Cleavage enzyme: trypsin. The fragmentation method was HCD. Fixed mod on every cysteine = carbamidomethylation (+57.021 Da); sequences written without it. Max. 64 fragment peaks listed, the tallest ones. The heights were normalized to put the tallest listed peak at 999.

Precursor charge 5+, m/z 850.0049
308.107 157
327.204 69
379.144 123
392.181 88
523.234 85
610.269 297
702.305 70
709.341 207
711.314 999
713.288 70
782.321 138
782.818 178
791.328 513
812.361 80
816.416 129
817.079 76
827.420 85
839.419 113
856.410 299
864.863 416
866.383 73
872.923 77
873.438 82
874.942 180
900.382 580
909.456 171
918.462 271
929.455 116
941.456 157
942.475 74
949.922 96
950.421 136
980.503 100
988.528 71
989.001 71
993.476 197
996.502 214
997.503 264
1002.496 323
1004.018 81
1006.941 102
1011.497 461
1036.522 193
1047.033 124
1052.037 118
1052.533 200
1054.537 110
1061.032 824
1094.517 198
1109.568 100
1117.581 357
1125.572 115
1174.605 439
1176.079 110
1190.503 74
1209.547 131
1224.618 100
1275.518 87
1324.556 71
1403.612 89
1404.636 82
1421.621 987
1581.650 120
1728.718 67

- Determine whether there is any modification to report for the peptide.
  The answer is no.

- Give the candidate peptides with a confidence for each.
  #1 IYDVQHANLAGTLSGHASWVLNVAFCPDDTHFVSSSSDK, probability 0.99

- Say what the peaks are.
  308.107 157 internal FC
327.204 69 internal VLN
379.144 123 internal AFC
392.181 88 b3
523.234 85 y5
610.269 297 y6
702.305 70 y13-18^2
709.341 207 y7
711.314 999 y13^2
713.288 70 internal PDDTHF
782.321 138 y14-18^2
782.818 178 y14-17^2
791.328 513 y14^2
812.361 80 unknown
816.416 129 b23^3
817.079 76 unknown
827.420 85 b7
839.419 113 b16^2
856.410 299 y8
864.863 416 y15^2
866.383 73 unknown
872.923 77 unknown
873.438 82 unknown
874.942 180 b17^2
900.382 580 y16^2
909.456 171 b18-18^2
918.462 271 b18^2
929.455 116 unknown
941.456 157 b8
942.475 74 b26^3
949.922 96 y17^2
950.421 136 y17^2 13C
980.503 100 unknown
988.528 71 unknown
989.001 71 unknown
993.476 197 y9
996.502 214 unknown
997.503 264 unknown
1002.496 323 b19-18^2
1004.018 81 unknown
1006.941 102 y18^2
1011.497 461 b19^2
1036.522 193 b9-18
1047.033 124 unknown
1052.037 118 b20-18^2
1052.533 200 b20-17^2
1054.537 110 b9
1061.032 824 b20^2
1094.517 198 y10
1109.568 100 unknown
1117.581 357 b21^2
1125.572 115 b10
1174.605 439 b22^2
1176.079 110 unknown
1190.503 74 unknown
1209.547 131 y11
1224.618 100 unknown
1275.518 87 unknown
1324.556 71 y12
1403.612 89 y13-18
1404.636 82 unknown
1421.621 987 y13
1581.650 120 y14
1728.718 67 y15

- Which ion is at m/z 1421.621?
  The identity of the m/z 1421.621 peak is y13: the last 13 residues (PDDTHFVSSSSDK), charge 1+.